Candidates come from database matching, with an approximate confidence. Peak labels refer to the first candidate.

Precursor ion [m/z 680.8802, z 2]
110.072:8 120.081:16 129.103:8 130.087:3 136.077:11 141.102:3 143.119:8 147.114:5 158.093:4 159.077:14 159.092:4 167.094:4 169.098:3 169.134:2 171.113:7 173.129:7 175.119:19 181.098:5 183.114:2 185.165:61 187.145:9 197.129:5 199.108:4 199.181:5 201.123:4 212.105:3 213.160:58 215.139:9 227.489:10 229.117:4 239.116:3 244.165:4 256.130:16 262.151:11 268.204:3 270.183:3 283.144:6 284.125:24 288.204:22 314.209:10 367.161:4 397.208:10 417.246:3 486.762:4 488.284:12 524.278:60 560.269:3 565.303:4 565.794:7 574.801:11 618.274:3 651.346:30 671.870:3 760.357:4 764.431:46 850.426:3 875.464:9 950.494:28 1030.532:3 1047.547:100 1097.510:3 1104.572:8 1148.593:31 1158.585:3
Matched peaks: 175.12 y1 +R; 288.20 y2 +L; 417.25 y3 +E; 488.28 y4 +A; 651.35 y5 +Y; 764.43 y6 +L; 950.49 y7 +E(+57.02); 1047.55 y8 +P; 524.28 y8²⁺; 1148.59 y9 +T; 574.80 y9²⁺; 213.16 b2 +VL; 314.21 b3 +T; 158.09 y1-NH3; 565.79 y9-H2O²⁺; 185.17 a2; 671.87 precursor-H2O²⁺; 171.11 TP-CO internal; 181.10 TP-H2O internal; 187.15 LT-CO internal; 197.13 LT-H2O internal; 199.11 TP internal; 215.14 LT internal; 256.13 PE(+57.02)-CO internal; 284.13 PE(+57.02) internal; 397.21 PE(+57.02)L internal; 560.27 PE(+57.02)LY internal; 760.36 PE(+57.02)LYAE internal; 136.08 immonium Y
Best match: VLTPE(+57.02)LYAELR - fairly confident, 90%
Theoretical neutral mass: 1359.7398 Da
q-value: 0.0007
From protein: Creatine kinase B-type (CKB, P12277)
Protein's organism: Homo sapiens
Observed mass: 1359.746 Da
Residues whose order the peaks leave open: V1-L2

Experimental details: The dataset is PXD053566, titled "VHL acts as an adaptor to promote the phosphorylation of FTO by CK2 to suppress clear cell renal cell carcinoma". Sampled organism(s): Homo sapiens. Proteins were proteolysed with trypsin. Spectra were acquired by HCD fragmentation; the instrument was Q Exactive HF.